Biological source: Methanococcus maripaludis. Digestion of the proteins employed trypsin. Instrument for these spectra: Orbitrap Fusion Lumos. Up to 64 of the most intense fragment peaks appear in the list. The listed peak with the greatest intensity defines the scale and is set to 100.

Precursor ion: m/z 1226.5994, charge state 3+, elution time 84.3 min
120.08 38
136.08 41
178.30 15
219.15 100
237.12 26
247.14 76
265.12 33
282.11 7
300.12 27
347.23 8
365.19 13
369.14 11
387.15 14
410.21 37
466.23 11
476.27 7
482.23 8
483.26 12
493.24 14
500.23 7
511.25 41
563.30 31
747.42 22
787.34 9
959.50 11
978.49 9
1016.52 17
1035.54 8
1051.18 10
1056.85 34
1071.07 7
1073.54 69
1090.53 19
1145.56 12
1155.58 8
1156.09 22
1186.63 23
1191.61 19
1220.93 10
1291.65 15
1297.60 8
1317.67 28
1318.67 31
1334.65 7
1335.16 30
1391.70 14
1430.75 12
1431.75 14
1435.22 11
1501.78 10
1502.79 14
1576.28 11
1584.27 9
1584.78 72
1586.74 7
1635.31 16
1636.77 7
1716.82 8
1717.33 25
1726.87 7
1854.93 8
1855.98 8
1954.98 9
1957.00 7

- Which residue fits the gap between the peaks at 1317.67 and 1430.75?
  With a residue mass of 113.08, leucine or isoleucine (L/I) matches the gap of 113.08.

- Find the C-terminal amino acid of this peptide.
  Lysine [K].

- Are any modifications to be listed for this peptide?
  No reportable modification.

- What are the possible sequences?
  FVYTPSDSLSEAAGNAITGASHAIMIGGPDAISETVK [almost certain]

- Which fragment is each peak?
  120.08 imm(F) | 136.08 imm(Y) | 219.15 a2 | 237.12 int(YT-CO) | 247.14 b2 | 265.12 int(YT) | 282.11 int(PSD-H2O) | 300.12 int(PSD) | 347.23 y3 | 387.15 int(PSDS) | 410.21 b3 | 476.27 y4 | 483.26 a4 | 493.24 b4-H2O | 500.23 int(PSDSL) | 511.25 b4 | 563.30 y5 | 747.42 y7 | 959.50 y9 | 1016.52 y10 | 1073.54 y11 | 1155.58 y24^2 | 1186.63 y12 | 1220.93 precursor-NH3^3 | 1297.60 b12 | 1317.67 y13 | 1318.67 y13+i | 1334.65 y28^2 | 1430.75 y14 | 1431.75 y14+i | 1501.78 y15 | 1502.79 y15+i | 1584.27 y33^2 | 1716.82 b35^2 | 1717.33 b35^2+i | 1954.98 y20

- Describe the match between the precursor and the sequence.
  The calculated value is m/z 1226.6050, and the resulting error is -4.5 ppm.

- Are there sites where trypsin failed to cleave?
  Count: 0.

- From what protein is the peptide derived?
  Methanogen extracellular protein (TIGR04279 family) (MMP0369, Q6M0A2), residues 51 to 87.

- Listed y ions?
  y3, y4, y5, y7, y9, y10, y11, y12, y13, y14, y15, y20, y24, y28 and y33.